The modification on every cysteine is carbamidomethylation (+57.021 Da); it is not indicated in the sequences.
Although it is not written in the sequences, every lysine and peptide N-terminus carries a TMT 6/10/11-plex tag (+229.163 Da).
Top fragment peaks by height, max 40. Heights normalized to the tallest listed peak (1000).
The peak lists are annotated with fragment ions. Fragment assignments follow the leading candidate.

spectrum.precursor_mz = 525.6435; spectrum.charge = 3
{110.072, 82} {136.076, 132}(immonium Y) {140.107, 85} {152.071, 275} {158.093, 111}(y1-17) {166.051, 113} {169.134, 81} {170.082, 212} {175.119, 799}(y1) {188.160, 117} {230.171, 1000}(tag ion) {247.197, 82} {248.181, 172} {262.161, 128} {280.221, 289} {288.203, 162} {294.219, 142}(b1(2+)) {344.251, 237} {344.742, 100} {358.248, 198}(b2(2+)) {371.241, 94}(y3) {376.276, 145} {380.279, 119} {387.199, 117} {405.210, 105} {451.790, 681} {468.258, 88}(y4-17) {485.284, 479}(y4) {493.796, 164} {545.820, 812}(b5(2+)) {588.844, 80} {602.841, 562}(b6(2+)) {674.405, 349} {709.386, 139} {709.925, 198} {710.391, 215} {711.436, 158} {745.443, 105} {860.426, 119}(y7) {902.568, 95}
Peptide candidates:
  KQPYDNPVR (very high)
Molecular formula: C65[13C]8H117N17[15N]2O19 | Theoretical neutral mass: 1573.8982 Da | Explained intensity: 49% | Bonds covered: 5 of 8 | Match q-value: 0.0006 | Protein's organism: Mus musculus | Residues the ladder does not order: P3-D5, P7-V8

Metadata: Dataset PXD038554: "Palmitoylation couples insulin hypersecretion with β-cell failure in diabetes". In terms of species, the sample is from Mus musculus. Recorded for this sample: material: pancreatic islets; extract: acyl-RAC palmitoylated protein enrichment. The digestion used trypsin. The measurements were made on Q Exactive HF.